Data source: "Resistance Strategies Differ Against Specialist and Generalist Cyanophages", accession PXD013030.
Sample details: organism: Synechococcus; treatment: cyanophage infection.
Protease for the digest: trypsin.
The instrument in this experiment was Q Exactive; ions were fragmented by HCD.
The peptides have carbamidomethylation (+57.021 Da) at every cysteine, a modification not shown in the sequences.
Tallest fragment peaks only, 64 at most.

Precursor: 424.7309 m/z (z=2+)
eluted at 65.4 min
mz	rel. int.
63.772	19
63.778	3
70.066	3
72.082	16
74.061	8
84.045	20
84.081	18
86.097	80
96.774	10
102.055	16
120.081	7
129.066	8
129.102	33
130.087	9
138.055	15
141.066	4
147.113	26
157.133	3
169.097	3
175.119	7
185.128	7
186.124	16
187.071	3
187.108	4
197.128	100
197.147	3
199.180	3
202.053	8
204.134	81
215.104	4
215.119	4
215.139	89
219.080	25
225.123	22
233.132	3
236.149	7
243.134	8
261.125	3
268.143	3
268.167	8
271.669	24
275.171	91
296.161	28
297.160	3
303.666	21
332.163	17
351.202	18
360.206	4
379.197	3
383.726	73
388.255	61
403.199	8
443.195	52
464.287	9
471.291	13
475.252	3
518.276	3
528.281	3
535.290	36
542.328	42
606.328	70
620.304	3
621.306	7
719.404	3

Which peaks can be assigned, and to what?
y1 +K at 147.113, y2 +G at 204.134, y3 +A at 275.171, y4 +I at 388.255, y5 +M[+15.9949] at 535.290, y6 +A at 606.328, y6++ at 303.666, y7 +L at 719.404, y7++ at 360.206, b2 +EL at 243.134, y1-H2O at 129.102, y1-NH3 at 130.087, y2-H2O at 186.124, y2-NH3 at 187.108, y5-CH4SO at 471.291, y6-CH4SO at 542.328, y6-CH4SO++ at 271.669, b2-H2O at 225.123, b3-H2O at 296.161, b4-H2O at 443.195, a1 at 102.055, a2 at 215.139, int AG at 129.066, int LA-CO at 157.133, int LA at 185.128, int AM[+15.9949] at 219.080, int M[+15.9949]I-CO at 233.132, int M[+15.9949]I at 261.125, int LAM[+15.9949] at 332.163, int AM[+15.9949]IA at 403.199, imm(E-H2O) at 84.045, imm(K-NH3) at 84.081, imm(L/I) at 86.097

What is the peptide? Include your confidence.
ELAM[+15.9949]IAGK (confidence 99%)